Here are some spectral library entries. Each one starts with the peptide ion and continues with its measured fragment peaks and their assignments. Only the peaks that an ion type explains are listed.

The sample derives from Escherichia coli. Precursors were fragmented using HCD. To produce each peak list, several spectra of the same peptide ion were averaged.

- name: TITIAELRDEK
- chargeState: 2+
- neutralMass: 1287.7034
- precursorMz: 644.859
[1142.612, 2] "b10"
[1074.582, 43] "y9"
[1057.566, 2] "y9-18 iso1"
[1056.572, 2] "y9-18"
[1013.565, 8] "b9"
[973.532, 16] "y8"
[860.449, 38] "y7"
[842.439, 2] "y7-18"
[789.411, 11] "y6"
[771.402, 2] "y6-18"
[660.369, 11] "y5"
[635.854, 3] "precursor-18^2"
[594.338, 2] "y10^2"
[547.286, 3] "y4"
[537.794, 16] "y9^2"
[528.791, 1] "y9-18^2"
[487.270, 4] "y8^2"
[430.729, 2] "y7^2"
[411.261, 4] "b4-18"
[391.184, 1] "y3"
[316.188, 16] "b3"
[298.177, 14] "b3-18"
[286.178, 1] "int TIA"
[276.156, 9] "y2"
[258.145, 10] "y2-18"
[215.140, 36] "b2"
[197.129, 2] "b2-18"
[187.145, 100] "a2"
[147.113, 7] "y1"
[130.087, 4] "y1-17"
[129.103, 10] "y1-18"
[102.056, 1] "Imm-E"
How sure: secure

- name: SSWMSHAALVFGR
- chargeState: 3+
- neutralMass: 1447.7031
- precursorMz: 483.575
[1088.562, 3] "y10"
[957.518, 6] "y9"
[733.435, 14] "y7"
[662.395, 14] "y6"
[629.311, 3] "y11-17^2"
[591.359, 6] "y5"
[544.787, 5] "y10^2"
[479.765, 3] "y9^2 iso1"
[479.271, 11] "y9^2"
[478.278, 12] "y4"
[435.752, 12] "y8^2"
[379.209, 11] "y3"
[362.173, 9] "y3-17"
[356.139, 2] "int MSH"
[239.641, 2] "y4^2"
[232.139, 3] "y2"
[175.119, 7] "y1"
[175.071, 8] "b2"
[159.091, 19] "Imm-W"
[147.076, 15] "a2"
[120.081, 100] "Imm-F"
[110.072, 13] "Imm-H"
How sure: secure

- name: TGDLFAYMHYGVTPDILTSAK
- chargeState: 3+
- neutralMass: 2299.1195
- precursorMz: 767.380
[1532.775, 3] "y14"
[1401.739, 10] "y13"
[1355.611, 3] "b12"
[1264.680, 26] "y12"
[1256.542, 3] "b11"
[1246.669, 2] "y12-18"
[1101.615, 36] "y11"
[1100.045, 4] "y20^2"
[1083.600, 2] "y11-18"
[1044.595, 5] "y10"
[1014.021, 6] "y18^2"
[957.477, 19] "y17^2"
[948.473, 2] "y17-18^2"
[945.526, 20] "y9"
[883.943, 14] "y16^2"
[874.938, 2] "y16-18^2"
[848.424, 7] "y15^2"
[844.477, 33] "y8"
[747.427, 5] "y7"
[701.373, 17] "y13^2"
[692.369, 2] "y13-18^2"
[632.398, 11] "y6"
[534.256, 4] "b5"
[519.315, 10] "y5"
[516.246, 4] "b5-18"
[506.262, 4] "a5"
[503.207, 7] "int AYMH"
[473.267, 2] "y9^2"
[457.219, 2] "int HYGV"
[447.227, 2] "int DLFA"
[439.255, 2] "int PDIL"
[427.220, 2] "int TPDI"
[422.742, 8] "y8^2"
[406.228, 16] "y4"
[387.188, 9] "b4"
[382.176, 6] "int FAY"
[376.189, 2] "int DLF"
[369.177, 4] "b4-18"
[359.193, 12] "a4"
[332.197, 2] "int LFA"
[326.171, 5] "int PDI"
[314.135, 2] "int TPD"
[305.182, 10] "y3"
[301.130, 6] "int HY"
[298.176, 2] "int VTP"
[286.139, 4] "int GDL"
[274.103, 100] "b3"
[273.135, 3] "int HY-28"
[269.106, 7] "int MH"
[261.160, 4] "int LF"
[256.092, 6] "b3-18"
[241.112, 2] "int MH-28"
[235.108, 2] "int AY"
[233.165, 4] "int LF-28"
[227.175, 3] "int IL"
[219.113, 3] "int FA"
[218.150, 5] "y2"
[215.139, 3] "int LT"
[213.087, 6] "int PD"
[201.123, 10] "y2-17"
[200.139, 2] "y2-18"
[199.181, 3] "int IL-28"
[159.077, 22] "b2"
How sure: secure

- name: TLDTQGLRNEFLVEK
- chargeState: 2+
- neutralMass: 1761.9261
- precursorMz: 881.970
[1616.830, 20] "b14"
[1588.833, 9] "a14"
[1548.801, 10] "y13"
[1487.785, 38] "b13"
[1459.788, 35] "a13"
[1433.772, 6] "y12"
[1388.718, 54] "b12"
[1371.692, 4] "b12-17"
[1360.724, 33] "a12"
[1332.723, 4] "y11"
[1315.693, 4] "y11-17"
[1275.637, 46] "b11"
[1247.639, 8] "a11"
[1204.668, 14] "y10"
[1187.638, 6] "y10-17"
[1128.566, 43] "b10"
[1100.573, 11] "a10"
[1034.554, 5] "y8"
[999.522, 6] "b9"
[885.477, 10] "b8"
[873.464, 8] "precursor-17^2"
[872.965, 5] "precursor-18^2"
[860.460, 3] "y7-18"
[831.448, 4] "y14^2"
[774.905, 6] "y13^2"
[717.389, 26] "y12^2"
[695.366, 5] "b12^2 iso1"
[694.863, 4] "b12^2"
[686.356, 5] "b12-17^2"
[685.858, 4] "b12-18^2"
[638.320, 18] "b11^2"
[635.377, 10] "y5"
[629.312, 9] "b11-18^2"
[564.786, 27] "b10^2"
[556.275, 6] "b10-17^2"
[555.781, 6] "b10-18^2"
[547.266, 4] "int RNEF"
[541.260, 3] "b5-18"
[500.265, 3] "b9^2"
[488.308, 16] "y4"
[431.214, 7] "b4"
[413.202, 4] "b4-18"
[391.161, 3] "int NEF"
[375.224, 45] "y3"
[330.166, 18] "b3"
[276.155, 68] "y2"
[261.159, 7] "int FL"
[258.145, 100] "y2-18"
[244.093, 3] "int NE"
[233.165, 3] "int FL-28"
[230.114, 5] "int TQ"
[217.082, 9] "int DT"
[215.139, 35] "b2"
[213.160, 8] "int LV"
[197.129, 3] "b2-18"
[187.144, 77] "a2"
[185.165, 7] "int LV-28"
[147.113, 72] "y1"
[130.086, 49] "y1-17"
[129.102, 67] "y1-18"
[120.081, 41] "Imm-F"
[102.055, 7] "Imm-E"
[101.072, 8] "Imm-Q"
How sure: secure

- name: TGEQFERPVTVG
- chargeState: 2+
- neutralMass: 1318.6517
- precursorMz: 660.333
[1218.609, 9] "y11"
[1161.592, 10] "y10"
[1145.555, 30] "b10"
[1127.540, 49] "b10-18"
[1117.562, 18] "a10"
[1044.512, 32] "b9"
[1016.518, 50] "a9"
[1015.513, 14] "y9-17"
[1014.547, 9] "y9-18"
[904.492, 100] "y8"
[848.392, 42] "b7"
[757.422, 64] "y7"
[739.409, 11] "y7-18"
[628.378, 32] "y6"
[564.280, 14] "b10-18^2"
[507.773, 11] "y9-18^2"
[473.227, 11] "b8^2"
[472.276, 9] "y5"
[454.276, 12] "int RPVT"
[424.699, 8] "b7^2"
[416.181, 21] "b4"
[398.170, 9] "b4-18"
[315.132, 21] "int GEQ"
[298.177, 19] "int PVT"
[288.118, 48] "b3"
[280.167, 17] "int PVT-18"
[276.156, 25] "y3"
[270.109, 14] "b3-18"
[258.145, 10] "y3-18"
[258.109, 17] "int EQ"
[240.098, 31] "int EQ-18"
[197.129, 12] "int PV"
[187.072, 27] "int GE"
[175.108, 25] "y2"
[169.134, 21] "int PV-28"
[159.077, 84] "b2"
[141.066, 12] "b2-18"
[131.082, 26] "a2"
[120.081, 34] "Imm-F"
How sure: secure

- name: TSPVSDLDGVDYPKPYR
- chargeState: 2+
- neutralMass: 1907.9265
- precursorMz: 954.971
[1525.738, 51] "y13 iso1"
[1524.735, 35] "y13"
[1437.703, 17] "y12"
[1323.677, 23] "y11 iso1"
[1322.669, 22] "y11"
[1209.592, 46] "y10"
[1094.563, 58] "y9"
[938.472, 49] "y7"
[861.433, 99] "y15^2 iso1"
[860.930, 56] "y15^2"
[852.423, 13] "y15-17^2"
[823.447, 100] "y6"
[660.385, 58] "y5"
[627.300, 32] "int PVSDLD"
[512.272, 12] "int PVSDL"
[435.236, 60] "y3"
[399.187, 57] "int PVSD"
[286.139, 10] "b3"
[268.129, 26] "b3-18"
[197.129, 42] "int PV"
[189.087, 8] "b2"
[175.119, 20] "y1"
[169.134, 69] "int PV-28"
[161.092, 13] "a2"
[136.076, 16] "Imm-Y"
How sure: secure